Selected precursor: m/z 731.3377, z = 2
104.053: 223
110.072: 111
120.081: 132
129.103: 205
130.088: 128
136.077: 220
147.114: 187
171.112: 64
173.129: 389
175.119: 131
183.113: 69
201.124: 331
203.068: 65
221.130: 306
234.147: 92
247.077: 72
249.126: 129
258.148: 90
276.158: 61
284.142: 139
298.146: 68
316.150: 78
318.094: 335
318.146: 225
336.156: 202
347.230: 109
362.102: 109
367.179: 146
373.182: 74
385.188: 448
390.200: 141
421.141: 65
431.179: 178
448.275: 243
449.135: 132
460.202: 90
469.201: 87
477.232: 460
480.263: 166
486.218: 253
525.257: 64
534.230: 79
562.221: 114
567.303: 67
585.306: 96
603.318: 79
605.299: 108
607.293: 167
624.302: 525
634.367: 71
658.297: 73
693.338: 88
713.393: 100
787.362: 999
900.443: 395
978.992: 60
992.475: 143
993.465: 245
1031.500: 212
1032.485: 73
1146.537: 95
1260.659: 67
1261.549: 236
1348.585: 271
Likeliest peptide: LSDDMIYFSNEK
Confidence in the match: 99%
PTMs: none
Elemental formula: C64H96N14O23S
Calculated mass: 1460.6493 Da
Mass error: +7.9 ppm
Protein's organism: Saccharomyces cerevisiae
Precursor neutral mass: 1460.661 Da
Order not shown by the fragments: none
Labelled peaks: y1 at 147.114, y2 at 276.158, y3 at 390.200, y4 at 477.232, y5 at 624.302, y6 at 787.362, y7 at 900.443, y8 at 1031.500, y10 at 1261.549, y11 at 1348.585, b2 at 201.124, b3 at 316.150, b4 at 431.179, b5 at 562.221, y1-18 at 129.103, y1-17 at 130.088, y2-18 at 258.148, y4-17 at 460.202, b2-18 at 183.113, a2 at 173.129, internal SD at 203.068, internal DM at 247.077, internal SDD at 318.094, internal DDM at 362.102, internal SDDM at 449.135, Imm-M at 104.053, Imm-F at 120.081, Imm-Y at 136.077

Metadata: The sample derives from Saccharomyces cerevisiae. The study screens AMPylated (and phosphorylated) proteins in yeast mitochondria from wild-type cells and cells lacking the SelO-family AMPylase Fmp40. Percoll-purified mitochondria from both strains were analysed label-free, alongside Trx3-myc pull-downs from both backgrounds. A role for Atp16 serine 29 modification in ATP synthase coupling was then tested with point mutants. Proteins were digested with trypsin. The method of fragmentation was HCD.